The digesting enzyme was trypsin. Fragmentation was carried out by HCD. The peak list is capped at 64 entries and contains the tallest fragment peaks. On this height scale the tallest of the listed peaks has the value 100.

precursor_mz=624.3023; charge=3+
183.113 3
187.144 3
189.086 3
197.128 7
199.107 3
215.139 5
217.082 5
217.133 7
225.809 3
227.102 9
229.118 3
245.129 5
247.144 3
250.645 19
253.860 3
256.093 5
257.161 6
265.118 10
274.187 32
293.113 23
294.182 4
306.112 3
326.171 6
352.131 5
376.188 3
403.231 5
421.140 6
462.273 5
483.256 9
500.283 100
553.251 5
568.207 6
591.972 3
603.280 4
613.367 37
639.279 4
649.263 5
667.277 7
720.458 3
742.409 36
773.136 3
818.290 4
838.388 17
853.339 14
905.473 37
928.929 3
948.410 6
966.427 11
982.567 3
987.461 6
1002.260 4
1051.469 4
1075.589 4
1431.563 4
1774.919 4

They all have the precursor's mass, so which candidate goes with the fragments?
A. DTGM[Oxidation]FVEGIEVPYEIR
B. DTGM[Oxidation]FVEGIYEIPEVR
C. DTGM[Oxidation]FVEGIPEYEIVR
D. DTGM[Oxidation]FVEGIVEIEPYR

B

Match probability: 0.99
Fragment matches: 189.086: a2 | 199.107: internal-PE-CO | 217.082: b2 | 227.102: internal-PE | 229.118: internal-VE | 247.144: internal-FV | 250.645: y4++ | 256.093: b3-H2O | 257.161: y2-NH3 | 265.118: internal-YE-CO | 274.187: y2 | 293.113: internal-YE | 306.112: internal-TGM[Oxidation] | 326.171: internal-PEV | 352.131: internal-GM[Oxidation]F | 376.188: internal-FVE | 403.231: y3 | 421.140: b4 | 483.256: y4-NH3 | 500.283: y4 | 568.207: b5 | 603.280: b6-CH4SO | 613.367: y5 | 639.279: a6 | 649.263: b6-H2O | 667.277: b6 | 742.409: y6 | 853.339: b8 | 905.473: y7 | 948.410: b9-H2O | 966.427: b9